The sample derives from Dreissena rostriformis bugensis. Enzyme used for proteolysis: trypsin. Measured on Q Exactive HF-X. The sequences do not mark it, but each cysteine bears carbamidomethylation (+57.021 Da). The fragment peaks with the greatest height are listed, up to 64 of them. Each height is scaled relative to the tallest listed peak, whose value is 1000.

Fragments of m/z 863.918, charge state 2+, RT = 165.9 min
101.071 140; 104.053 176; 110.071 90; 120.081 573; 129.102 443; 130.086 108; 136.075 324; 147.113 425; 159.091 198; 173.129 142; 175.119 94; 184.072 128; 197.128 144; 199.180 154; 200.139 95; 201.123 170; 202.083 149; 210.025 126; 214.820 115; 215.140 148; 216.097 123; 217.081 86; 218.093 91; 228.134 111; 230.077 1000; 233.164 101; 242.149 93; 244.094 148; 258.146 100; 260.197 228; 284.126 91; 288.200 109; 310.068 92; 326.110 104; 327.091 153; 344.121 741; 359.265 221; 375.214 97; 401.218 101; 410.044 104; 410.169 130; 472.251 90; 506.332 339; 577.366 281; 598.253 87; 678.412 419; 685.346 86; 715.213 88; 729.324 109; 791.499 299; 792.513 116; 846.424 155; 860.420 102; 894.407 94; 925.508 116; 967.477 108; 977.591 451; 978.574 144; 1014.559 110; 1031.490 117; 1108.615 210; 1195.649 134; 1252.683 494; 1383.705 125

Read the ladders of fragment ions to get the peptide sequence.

Precursor at m/z 863.918 and 2+, hence neutral mass 1725.821 Da.

The y series goes from the C-terminus, and its starting value is water plus a proton (19.018):
y1 147.113: +128.095 = K
y2 260.197: +113.084 = L/I
y3 359.265: +99.068 = V
y4 506.332: +147.067 = F
y5 577.366: +71.034 = A
y6 678.412: +101.046 = T
y7 791.499: +113.087 = L/I
y8 977.591: +186.092 = W
y9 1108.615: +131.024 = M
y10 1195.649: +87.034 = S
y11 1252.683: +57.034 = G
y12 1383.705: +131.022 = M
Intact peptide (MH+) less the final y ion: 343.12 = an unresolved gap

b ladder as read from the N-terminus, with a proton (1.007) as the base:
b2 230.077: +229.070 = a gap, perhaps D + N
b3 344.121: +114.044 = N

What the steps support is {229.070}NMGSMWLTAFVLK; they leave the rest open. Any L could be I.

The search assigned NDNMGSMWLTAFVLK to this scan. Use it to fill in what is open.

229.070 = ND (calculated 229.070)
The whole peptide comes to 1725.822 Da, against 1725.821 measured.

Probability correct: 0.99
Fragment ions: 147.113 [y1] | 260.197 [y2] | 359.265 [y3] | 506.332 [y4] | 577.366 [y5] | 678.412 [y6] | 791.499 [y7] | 977.591 [y8] | 1108.615 [y9] | 1195.649 [y10] | 1252.683 [y11] | 1383.705 [y12] | 230.077 [b2] | 344.121 [b3] | 129.102 [y1-H2O] | 130.086 [y1-NH3] | 326.110 [b3-H2O] | 327.091 [b3-NH3] | 202.083 [a2] | 197.128 [int LT-H2O] | 215.140 [int LT] | 401.218 [int WLT] | 472.251 [int WLTA] | 104.053 [M immonium] | 120.081 [F immonium] | 159.091 [W immonium]